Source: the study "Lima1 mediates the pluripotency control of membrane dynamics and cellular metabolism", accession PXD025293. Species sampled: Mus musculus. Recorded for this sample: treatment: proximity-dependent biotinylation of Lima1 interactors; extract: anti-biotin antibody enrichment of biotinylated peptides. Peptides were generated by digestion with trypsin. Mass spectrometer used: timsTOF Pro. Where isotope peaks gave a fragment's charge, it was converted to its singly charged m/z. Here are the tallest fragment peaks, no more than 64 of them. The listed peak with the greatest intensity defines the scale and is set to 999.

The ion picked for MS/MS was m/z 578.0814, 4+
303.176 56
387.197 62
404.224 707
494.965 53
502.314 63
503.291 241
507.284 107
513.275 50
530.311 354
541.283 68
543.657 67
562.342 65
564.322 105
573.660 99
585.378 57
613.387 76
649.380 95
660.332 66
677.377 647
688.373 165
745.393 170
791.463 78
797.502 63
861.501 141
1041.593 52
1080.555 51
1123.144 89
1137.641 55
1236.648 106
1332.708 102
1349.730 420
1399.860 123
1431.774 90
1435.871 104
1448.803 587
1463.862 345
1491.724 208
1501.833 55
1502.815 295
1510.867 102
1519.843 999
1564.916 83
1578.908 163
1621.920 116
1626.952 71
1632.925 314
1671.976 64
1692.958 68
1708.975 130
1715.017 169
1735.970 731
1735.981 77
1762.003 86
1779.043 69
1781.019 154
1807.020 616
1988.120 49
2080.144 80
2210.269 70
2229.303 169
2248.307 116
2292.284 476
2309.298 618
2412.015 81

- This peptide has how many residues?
  It contains 21 residues.

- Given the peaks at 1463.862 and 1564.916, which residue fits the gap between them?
  Measured gap 101.054 versus residue mass 101.048: a match to threonine (T).

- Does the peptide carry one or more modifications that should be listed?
  Yes, report oxidation on M1.

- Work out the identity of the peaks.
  {"y3 +AGR": 303.176, "y4 +T": 404.224, "y5 +V": 503.291, "y7 +NA": 688.373, "y8 +G": 745.393, "y11 +PHT": 1080.555, "y12 +R": 1236.648, "y13 +L": 1349.730, "y14 +V": 1448.803, "y15 +A": 1519.843, "y15+++": 507.284, "y16 +L": 1632.925, "b4": 530.311, "b5 +F": 677.377, "b7 +LA": 861.501, "b12": 1463.862, "b13 +T": 1564.916, "b14 +G": 1621.920, "b15 +N": 1735.981, "b16 +A": 1807.020, "y4-NH3": 387.197, "y13-NH3": 1332.708, "y14-NH3": 1431.774, "y15-H2O": 1501.833, "y15-NH3": 1502.815, "b7-CH4SO": 797.502, "b12-CH4SO": 1399.860, "b15-CH4SO": 1671.976, "a4": 502.314, "a5": 649.380, "a12": 1435.871, "parent": 2309.298}

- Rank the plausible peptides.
  M[Oxidation]RLLFLAVLRPHTGNAVTAGR, probability 99%

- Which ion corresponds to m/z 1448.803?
  The peak at m/z 1448.803 is y14: the last 14 residues (VLRPHTGNAVTAGR), charge 1+.

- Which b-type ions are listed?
  b4, b5, b7, b12, b13, b14, b15 and b16.